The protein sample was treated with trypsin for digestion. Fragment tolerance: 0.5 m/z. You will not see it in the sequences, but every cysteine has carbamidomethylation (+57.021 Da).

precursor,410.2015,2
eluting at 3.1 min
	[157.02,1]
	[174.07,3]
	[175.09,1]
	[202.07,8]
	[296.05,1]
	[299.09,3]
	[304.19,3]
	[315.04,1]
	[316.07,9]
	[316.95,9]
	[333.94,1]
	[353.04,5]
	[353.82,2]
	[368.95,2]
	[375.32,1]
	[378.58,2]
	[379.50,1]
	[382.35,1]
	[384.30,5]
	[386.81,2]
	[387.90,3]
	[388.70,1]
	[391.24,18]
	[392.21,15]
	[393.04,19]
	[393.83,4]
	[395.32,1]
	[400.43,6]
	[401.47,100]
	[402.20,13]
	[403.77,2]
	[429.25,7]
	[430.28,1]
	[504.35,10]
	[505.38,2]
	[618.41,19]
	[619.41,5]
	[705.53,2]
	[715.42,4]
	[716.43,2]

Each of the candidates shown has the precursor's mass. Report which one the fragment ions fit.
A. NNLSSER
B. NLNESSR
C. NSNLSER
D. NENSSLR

Answer: C, NSNLSER.

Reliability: high
Peak identities: prec-18^2 (401.47), y5 (618.41), y3 (391.24), y4 (504.35), b3 (316.07), b2 (202.07), b4 (429.25), y5+i (619.41), y2 (304.19), b3-17 (299.09), a2 (174.07), y4+i (505.38), b4+i (430.28)